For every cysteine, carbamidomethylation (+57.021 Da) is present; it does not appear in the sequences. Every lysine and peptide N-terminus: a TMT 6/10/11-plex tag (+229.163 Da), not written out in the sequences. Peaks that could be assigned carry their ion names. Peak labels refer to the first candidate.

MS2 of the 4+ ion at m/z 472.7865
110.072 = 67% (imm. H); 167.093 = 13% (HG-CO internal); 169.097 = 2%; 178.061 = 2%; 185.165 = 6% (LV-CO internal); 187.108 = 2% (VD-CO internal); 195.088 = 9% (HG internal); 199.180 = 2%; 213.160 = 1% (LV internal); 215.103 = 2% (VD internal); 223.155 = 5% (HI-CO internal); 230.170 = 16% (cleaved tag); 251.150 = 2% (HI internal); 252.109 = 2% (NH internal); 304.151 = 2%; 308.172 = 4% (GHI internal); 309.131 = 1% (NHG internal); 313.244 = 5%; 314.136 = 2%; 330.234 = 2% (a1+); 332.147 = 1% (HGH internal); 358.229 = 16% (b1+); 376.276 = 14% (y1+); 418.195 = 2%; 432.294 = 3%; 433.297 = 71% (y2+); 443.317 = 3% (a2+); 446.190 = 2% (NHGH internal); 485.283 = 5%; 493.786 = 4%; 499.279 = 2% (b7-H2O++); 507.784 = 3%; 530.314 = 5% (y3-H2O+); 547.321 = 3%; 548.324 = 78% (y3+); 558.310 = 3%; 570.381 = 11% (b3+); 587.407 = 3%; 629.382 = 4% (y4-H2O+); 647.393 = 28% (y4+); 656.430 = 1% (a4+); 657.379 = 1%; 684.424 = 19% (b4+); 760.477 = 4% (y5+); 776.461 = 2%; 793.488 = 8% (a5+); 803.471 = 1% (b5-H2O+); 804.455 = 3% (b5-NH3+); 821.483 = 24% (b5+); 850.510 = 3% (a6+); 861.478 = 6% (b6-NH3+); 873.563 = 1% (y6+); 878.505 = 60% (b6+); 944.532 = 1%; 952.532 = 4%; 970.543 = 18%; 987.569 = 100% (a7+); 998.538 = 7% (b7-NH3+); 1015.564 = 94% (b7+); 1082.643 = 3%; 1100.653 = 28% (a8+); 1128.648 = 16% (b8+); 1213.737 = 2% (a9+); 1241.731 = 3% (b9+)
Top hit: QLVNHGHILVDGK
Est. probability: 0.99
Modifications: only the fixed ones
Formula: C79[13C]8H144N22[15N]2O22
Monoisotopic mass: 1887.1096 Da
Precursor mass error: +3.9 ppm
Explained intensity: 92%
Protein: Small ribosomal subunit protein uS4 (rpsD, P66562)
Protein positions: 112-124

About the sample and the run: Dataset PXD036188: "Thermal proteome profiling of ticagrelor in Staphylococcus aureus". The sample was obtained from Staphylococcus aureus. Sample details: tmt mix: ticagrelor doses and temperatures (2D thermal proteome profiling). Protease used: trypsin. Instrument of acquisition: Q Exactive.